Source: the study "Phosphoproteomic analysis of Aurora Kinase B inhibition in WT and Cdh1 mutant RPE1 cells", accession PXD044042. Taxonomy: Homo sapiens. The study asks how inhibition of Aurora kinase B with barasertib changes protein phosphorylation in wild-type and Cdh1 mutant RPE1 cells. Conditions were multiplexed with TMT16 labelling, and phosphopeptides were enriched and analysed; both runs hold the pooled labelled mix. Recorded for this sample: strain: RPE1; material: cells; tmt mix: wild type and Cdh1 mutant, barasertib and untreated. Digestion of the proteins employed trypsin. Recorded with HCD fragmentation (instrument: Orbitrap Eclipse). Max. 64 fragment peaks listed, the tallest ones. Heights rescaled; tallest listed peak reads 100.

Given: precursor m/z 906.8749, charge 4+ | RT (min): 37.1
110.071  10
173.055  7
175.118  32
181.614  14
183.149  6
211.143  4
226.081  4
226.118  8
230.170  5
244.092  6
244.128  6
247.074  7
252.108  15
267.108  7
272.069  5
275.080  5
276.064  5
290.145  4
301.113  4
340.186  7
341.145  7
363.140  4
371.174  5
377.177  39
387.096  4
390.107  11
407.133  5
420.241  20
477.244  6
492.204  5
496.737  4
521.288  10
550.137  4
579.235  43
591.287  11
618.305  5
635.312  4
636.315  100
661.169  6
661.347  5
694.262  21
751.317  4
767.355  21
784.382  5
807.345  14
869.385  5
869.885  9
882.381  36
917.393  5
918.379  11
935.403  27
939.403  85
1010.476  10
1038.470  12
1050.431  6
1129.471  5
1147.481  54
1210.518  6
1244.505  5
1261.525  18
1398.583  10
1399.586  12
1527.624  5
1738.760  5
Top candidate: [TMTpro]-DTDMDGVGDQC[Carbamidomethyl]DNC[Carbamidomethyl]PLEHNPDQLDSDSDR
Confidence: secure
Close rivals: -
Modifications: a TMTpro tag on the N-terminus, carbamidomethylation on C11 and carbamidomethylation on C14
Cleavages seen: 22 of 28
From protein: Thrombospondin-1 (THBS1, P07996)
Protein positions: 823-851
Precursor neutral mass: 3623.470 Da
Order taken from the database: G8-D9, Q10-C14, P15-L16
Assignments:
110.07 → imm H
173.06 → internal DG
175.12 → y1
183.15 → internal PL-CO
211.14 → internal PL
244.09 → internal DQ
247.07 → internal DM
252.11 → internal HN
267.11 → internal EH
275.08 → internal NC[Carbamidomethyl]
276.06 → internal C[Carbamidomethyl]D
290.15 → y2
301.11 → internal GDQ
340.19 → internal PLE
341.15 → internal PDQ
371.17 → internal C[Carbamidomethyl]PL
377.18 → y3
390.11 → internal C[Carbamidomethyl]DN
420.24 → b1
477.24 → internal PLEH
492.20 → y4
521.29 → b2
550.14 → internal C[Carbamidomethyl]DNC[Carbamidomethyl]
579.24 → y5
591.29 → internal PLEHN
618.31 → b3-H2O
636.32 → b3
694.26 → y6
767.36 → b4
807.35 → y7
869.39 → y15++
869.89 → y15++ isotope
882.38 → b5
917.39 → y8-H2O
918.38 → y8-NH3
935.40 → y8
939.40 → b6
1010.48 → a7
1038.47 → b7
1050.43 → y9
1129.47 → y10-H2O
1147.48 → y10
1210.52 → b9
1244.51 → y11-NH3
1261.53 → y11
1398.58 → y12
1399.59 → y12 isotope
1527.62 → y13